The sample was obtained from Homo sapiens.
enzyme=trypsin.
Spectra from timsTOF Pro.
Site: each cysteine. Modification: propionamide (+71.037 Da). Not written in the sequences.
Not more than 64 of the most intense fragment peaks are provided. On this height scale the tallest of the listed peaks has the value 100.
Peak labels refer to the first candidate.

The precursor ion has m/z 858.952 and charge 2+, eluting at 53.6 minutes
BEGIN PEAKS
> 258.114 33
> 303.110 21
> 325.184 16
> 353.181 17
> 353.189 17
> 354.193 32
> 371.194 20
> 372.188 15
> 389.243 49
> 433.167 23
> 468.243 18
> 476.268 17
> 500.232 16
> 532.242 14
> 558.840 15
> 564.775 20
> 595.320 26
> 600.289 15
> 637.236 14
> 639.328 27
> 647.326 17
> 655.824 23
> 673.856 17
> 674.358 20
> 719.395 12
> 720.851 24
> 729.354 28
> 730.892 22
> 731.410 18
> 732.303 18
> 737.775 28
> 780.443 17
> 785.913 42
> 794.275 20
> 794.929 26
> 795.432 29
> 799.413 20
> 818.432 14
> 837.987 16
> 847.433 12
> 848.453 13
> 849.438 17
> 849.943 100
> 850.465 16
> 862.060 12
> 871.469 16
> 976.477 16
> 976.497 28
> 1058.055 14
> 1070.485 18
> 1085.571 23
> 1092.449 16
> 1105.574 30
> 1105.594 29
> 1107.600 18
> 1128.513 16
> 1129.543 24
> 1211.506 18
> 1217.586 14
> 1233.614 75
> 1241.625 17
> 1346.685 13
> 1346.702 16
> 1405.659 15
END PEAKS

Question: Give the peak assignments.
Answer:
- y3, 389.24
- y4, 476.27
- y7, 847.43
- y8, 976.48
- y10, 1233.61
- y11, 1346.70
- y11++, 673.86
- b3, 371.19
- b9++, 564.78
- b10, 1241.63
- b12++, 729.35
- y13-NH3++, 785.91
- b3-H2O, 353.18
- b5-H2O, 595.32
- b11-H2O++, 655.82
- b12-NH3++, 720.85
- precursor-H2O++, 849.94
- y11++ iso1, 674.36

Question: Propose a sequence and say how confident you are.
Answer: EQLLEKEEEISELK (prob. 0.99)

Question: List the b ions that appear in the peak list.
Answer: b3, b9, b10 and b12.

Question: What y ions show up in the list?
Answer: y3, y4, y7, y8, y10 and y11.